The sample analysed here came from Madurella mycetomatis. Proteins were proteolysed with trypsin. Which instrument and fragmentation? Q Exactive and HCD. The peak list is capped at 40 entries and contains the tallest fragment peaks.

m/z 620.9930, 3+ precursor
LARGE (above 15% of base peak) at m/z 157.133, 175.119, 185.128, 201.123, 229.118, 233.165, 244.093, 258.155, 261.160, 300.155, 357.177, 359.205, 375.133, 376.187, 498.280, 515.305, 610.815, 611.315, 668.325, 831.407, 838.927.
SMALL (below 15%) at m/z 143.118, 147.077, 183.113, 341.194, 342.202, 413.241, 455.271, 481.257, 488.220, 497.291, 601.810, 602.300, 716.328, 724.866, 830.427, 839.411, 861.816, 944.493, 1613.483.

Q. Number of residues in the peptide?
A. The peptide is 16 residues long.

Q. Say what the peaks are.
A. a2 (157.133) | y1 (175.119) | b2 (185.128) | LD-CO internal (201.123) | LD internal (229.118) | DQ internal (244.093) | y4++ (258.155) | b3 (300.155) | PSR internal (341.194) | LDL internal (342.202) | LDQ internal (357.177) | DQM internal (375.133) | b4 (413.241) | y8++ (481.257) | LDQM internal (488.220) | y4-H2O (497.291) | y4-NH3 (498.280) | y4 (515.305) | y10-H2O++ (601.810) | y10-NH3++ (602.300) | y10++ (610.815) | y10++ isotope (611.315) | y11++ (668.325) | y12++ (724.866) | y7-H2O (830.427) | y7-NH3 (831.407) | y14++ (838.927) | y8-NH3 (944.493)

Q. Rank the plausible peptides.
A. {"ALDLLDQMLAFDPSRR": "99%"}

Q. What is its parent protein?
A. Mitogen-activated protein kinase (MMYC01_205938, A0A175W2Y7), residues 287 to 302.